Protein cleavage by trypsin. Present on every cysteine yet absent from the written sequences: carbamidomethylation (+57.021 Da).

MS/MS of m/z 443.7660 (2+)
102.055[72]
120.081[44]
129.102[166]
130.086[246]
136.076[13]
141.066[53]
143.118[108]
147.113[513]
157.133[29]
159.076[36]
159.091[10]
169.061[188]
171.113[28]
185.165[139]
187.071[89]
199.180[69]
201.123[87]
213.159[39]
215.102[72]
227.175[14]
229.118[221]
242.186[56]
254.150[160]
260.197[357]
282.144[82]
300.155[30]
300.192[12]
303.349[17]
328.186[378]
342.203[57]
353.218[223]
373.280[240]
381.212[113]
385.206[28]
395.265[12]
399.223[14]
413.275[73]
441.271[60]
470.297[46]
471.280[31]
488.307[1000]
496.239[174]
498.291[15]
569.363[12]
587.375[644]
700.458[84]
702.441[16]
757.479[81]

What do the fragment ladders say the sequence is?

The neutral mass is 885.517 Da for the 2+ precursor at m/z 443.7660.

y series, read from the C-terminus, starting from water plus a proton (19.018):
y1 147.113: +128.095 = K
y2 260.197: +113.084 = L/I
y3 373.280: +113.083 = L/I
y4 488.307: +115.027 = D
y5 587.375: +99.068 = V
y6 700.458: +113.083 = L/I
y7 757.479: +57.021 = G
Subtract the last y ion from the whole peptide (MH+): 129.05 = E

b ladder as read from the N-terminus, with a proton (1.007) as the base:
b 187.071: +186.064 = tentatively W, or A + D, or E + G, order unknown
b 300.155: +113.084 = L/I
b 399.223: +99.068 = V

Match = EGLVDLIK, mass (calc.) = 885.517 Da. Caveat: nothing in these steps tells L from I.

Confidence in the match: confident, 99%
Explained peaks: 102.055: a1; 129.102: y1-H2O; 130.086: y1-NH3; 143.118: internal GL-CO; 147.113: y1; 159.076: a2; 169.061: b2-H2O; 171.113: internal GL; 185.165: internal LV-CO; 187.071: b2; 199.180: internal LI-CO; 201.123: internal DL-CO; 213.159: internal LV; 215.102: internal VD; 227.175: internal LI; 229.118: internal DL; 242.186: y2-H2O; 260.197: y2; 282.144: b3-H2O; 300.155: b3; 328.186: internal LVD; 342.203: internal DLI; 373.280: y3; 381.212: b4-H2O; 385.206: internal GLVD; 399.223: b4; 441.271: internal LVDL; 470.297: y4-H2O; 471.280: y4-NH3; 488.307: y4; 496.239: b5-H2O; 569.363: y5-H2O; 587.375: y5; 700.458: y6; 757.479: y7